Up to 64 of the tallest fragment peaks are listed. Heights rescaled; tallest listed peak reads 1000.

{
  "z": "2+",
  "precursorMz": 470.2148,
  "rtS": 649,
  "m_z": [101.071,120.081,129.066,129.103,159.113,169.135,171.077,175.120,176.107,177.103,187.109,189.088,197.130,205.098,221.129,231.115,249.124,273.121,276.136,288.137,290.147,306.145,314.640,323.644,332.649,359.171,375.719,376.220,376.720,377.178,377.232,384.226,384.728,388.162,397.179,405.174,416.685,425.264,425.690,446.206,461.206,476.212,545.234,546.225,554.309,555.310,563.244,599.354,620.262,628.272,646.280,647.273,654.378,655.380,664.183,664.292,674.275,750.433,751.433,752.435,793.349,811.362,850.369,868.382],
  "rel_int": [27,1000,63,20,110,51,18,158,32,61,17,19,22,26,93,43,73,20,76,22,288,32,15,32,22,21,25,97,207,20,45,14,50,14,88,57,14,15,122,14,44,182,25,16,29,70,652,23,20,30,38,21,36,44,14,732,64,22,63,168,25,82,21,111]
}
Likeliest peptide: AGFTSADDR
Certainty: confident, 99%
Modified residues: none
Elemental formula: C38H58N12O16
Calculated mass: 938.4094 Da
Backbone bonds with an ion: 8 of 8
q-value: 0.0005
Protein match: Aldehyde:ferredoxin oxidoreductase (SAMN02745219_01163, A0A1M6EA57)
Location: 538-546
Measured neutral mass: 938.415 Da
Fragment assignments:
a2 101.071
imm F 120.081
b2 129.066
internal TS-H2O 171.077
y1 175.120
internal GF-CO 177.103
internal TS 189.088
internal GF 205.098
internal FT-CO 221.129
internal FT-H2O 231.115
internal FT 249.124
y2-NH3 273.121
b3 276.136
internal GFT-H2O 288.137
y2 290.147
internal GFT 306.145
y6-H2O 2+ 323.644
y6 2+ 332.649
b4-H2O 359.171
y7-H2O 2+ 397.179
y3 405.174
y8-H2O 2+ 425.690
b5-H2O 446.206
precursor-H2O 2+ 461.206
y4 476.212
y5-H2O 545.234
y5 563.244
y6-H2O 646.280
y6 664.292
y7-H2O 793.349
y7 811.362
y8-H2O 850.369
y8 868.382

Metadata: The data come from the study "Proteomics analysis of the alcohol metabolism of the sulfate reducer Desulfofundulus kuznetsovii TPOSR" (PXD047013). The sample was prepared from Desulfofundulus sp. TPOSR. The sample: strain: TPOSR (DSM 110707); genome: GCF_011393055.1; material: cells; treatment: methanol (20 mM) as electron donor; time: mid-exponential phase. The sample was digested using trypsin. For these measurements the instrument was Orbitrap Exploris 480 and fragmentation was done by HCD.